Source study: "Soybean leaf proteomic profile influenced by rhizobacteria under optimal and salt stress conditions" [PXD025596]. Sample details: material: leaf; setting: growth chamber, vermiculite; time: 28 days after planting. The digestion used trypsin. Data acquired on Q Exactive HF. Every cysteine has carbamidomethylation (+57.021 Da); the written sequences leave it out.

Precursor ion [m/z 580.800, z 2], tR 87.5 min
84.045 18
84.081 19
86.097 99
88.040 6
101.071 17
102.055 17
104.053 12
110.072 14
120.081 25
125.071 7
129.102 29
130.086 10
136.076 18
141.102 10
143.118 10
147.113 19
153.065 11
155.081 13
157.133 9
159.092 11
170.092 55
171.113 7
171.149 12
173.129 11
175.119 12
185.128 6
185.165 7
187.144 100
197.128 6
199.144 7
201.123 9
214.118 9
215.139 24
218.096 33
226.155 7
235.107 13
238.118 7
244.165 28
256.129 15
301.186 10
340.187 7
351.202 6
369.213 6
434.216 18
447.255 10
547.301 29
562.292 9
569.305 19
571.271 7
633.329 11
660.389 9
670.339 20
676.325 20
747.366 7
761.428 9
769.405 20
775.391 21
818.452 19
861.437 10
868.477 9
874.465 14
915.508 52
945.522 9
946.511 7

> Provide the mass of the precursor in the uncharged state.
It comes to 1159.585 Da, via (m/z − 1.00728) × 2.

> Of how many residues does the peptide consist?
Its length is 11 residues.

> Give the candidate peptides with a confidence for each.
1) NMPGTIIAMGR (99%)

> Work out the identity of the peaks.
86.097	L/I immonium
104.053	M immonium
175.119	y1
218.096	a2
238.118	internal-PGT-H2O
256.129	internal-PGT
369.213	internal-PGTI
434.216	y4
547.301	y5
660.389	y6
761.428	y7
818.452	y8
915.508	y9
Likely interfering peptide: KDSPLEVVVVNDSGGVK [z=3] - y1 147.113, y5 447.255, b6 670.339, y7 676.325, b7 769.405, y8 775.391, b8 868.477, y9 874.465